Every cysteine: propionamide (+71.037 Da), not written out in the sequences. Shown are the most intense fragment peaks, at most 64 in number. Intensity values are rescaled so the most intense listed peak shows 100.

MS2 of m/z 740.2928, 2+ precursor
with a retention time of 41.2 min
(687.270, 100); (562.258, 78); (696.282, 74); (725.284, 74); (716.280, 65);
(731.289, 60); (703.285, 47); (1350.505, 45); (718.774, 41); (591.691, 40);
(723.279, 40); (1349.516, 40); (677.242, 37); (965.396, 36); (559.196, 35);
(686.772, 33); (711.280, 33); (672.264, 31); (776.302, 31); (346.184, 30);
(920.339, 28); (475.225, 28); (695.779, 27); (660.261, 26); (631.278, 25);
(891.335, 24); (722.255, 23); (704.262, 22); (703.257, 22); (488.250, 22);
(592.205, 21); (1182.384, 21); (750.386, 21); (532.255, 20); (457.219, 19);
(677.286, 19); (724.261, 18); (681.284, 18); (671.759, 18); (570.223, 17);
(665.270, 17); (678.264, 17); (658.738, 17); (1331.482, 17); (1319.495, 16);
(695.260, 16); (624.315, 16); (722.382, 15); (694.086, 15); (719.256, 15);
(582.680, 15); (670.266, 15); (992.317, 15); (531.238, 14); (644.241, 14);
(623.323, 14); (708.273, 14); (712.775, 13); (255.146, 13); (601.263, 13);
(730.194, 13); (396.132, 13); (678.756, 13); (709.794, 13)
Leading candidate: GPGLYYVDSEGNR, carrying an iron(III) ion in place of three protons (+52.911 Da) at an undetermined site
Est. probability: 0.40
Alternatives: other, 0.60
Neutral mass: 1478.571 Da
Peak annotations: y3 = 346.184; y4-H2O = 457.219; y4 = 475.225; b5 = 488.250; y5 = 562.258; y12-NH3^2+ = 703.257; y6 = 730.194; p-H2O^2+ = 731.289; b7 = 750.386; y8 = 992.317

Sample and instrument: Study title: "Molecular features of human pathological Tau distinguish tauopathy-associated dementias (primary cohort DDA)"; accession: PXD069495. The analysed material came from Homo sapiens. Recorded for this sample: material: cerebral cortex; clinical group: chronic traumatic encephalopathy; extract: sarkosyl-insoluble fraction. Proteins were digested with trypsin. The instrument used was timsTOF Pro.